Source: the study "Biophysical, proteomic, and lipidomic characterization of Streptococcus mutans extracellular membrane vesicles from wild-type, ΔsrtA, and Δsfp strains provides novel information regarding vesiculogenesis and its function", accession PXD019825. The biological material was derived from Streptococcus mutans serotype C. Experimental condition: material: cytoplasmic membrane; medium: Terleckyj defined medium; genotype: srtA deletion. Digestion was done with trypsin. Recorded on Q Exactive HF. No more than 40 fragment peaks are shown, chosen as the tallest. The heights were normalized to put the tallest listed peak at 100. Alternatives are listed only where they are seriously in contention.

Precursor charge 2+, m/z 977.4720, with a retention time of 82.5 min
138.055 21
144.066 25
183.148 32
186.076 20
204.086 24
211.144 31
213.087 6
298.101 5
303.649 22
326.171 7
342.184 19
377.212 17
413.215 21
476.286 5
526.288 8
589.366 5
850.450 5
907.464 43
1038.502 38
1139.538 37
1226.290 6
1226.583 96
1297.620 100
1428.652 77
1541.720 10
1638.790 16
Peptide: VTDPIMASTMGC(cam)TLVTTR
Match probability: 0.99
Modifications: carbamidomethylation on C12
Mass error: -3.8 ppm
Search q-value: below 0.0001
From protein: phosphoenolpyruvate carboxykinase (ATP) (IGS65_001645, A0AAX1K3W5)
Species: Streptococcus mutans
Neutral mass: 1952.929 Da
Order not fixed by the main ion series: V1-D3, C12-T13, T16-R18
Labelled peaks:
- 377.212: y3
- 476.286: y4
- 589.366: y5
- 850.450: y7
- 907.464: y8
- 1038.502: y9
- 1139.538: y10
- 1226.583: y11
- 1297.620: y12
- 1428.652: y13
- 1541.720: y14
- 1638.790: y15
- 526.288: b5
- 183.148: internal PI-CO
- 211.144: internal PI
- 213.087: internal DP
- 326.171: internal DPI
- 342.184: internal PIM